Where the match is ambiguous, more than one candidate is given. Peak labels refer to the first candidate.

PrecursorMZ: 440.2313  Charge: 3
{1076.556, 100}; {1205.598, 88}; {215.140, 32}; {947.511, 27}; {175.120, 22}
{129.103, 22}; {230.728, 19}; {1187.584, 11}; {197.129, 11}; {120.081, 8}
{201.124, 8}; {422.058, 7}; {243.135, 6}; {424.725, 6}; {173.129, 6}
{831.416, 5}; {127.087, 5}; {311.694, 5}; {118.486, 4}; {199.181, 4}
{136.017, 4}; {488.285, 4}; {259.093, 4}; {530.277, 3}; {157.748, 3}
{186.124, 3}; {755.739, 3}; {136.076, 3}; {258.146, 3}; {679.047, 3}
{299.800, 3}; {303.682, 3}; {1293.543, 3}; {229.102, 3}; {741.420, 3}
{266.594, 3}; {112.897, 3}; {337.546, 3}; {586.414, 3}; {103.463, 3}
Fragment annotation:
int VT-CO: 173.129
y1: 175.120
int VT: 201.124
a2: 215.140
b2: 243.135
int EE: 259.093
y6++: 424.725
y6-NH3: 831.416
y7: 947.511
y8: 1076.556
y9-H2O: 1187.584
y9: 1205.598
Candidate sequences:
1) LEEVTRELC(pam)R - 70%
Neutral mass: 1317.672 Da

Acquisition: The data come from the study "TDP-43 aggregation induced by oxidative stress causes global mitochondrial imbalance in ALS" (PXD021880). The sample originates from Mus musculus. Digestion of the proteins employed trypsin. Measured on Q Exactive HF. Fragment m/z values are singly charged equivalents where a charge could be assigned, and as recorded otherwise.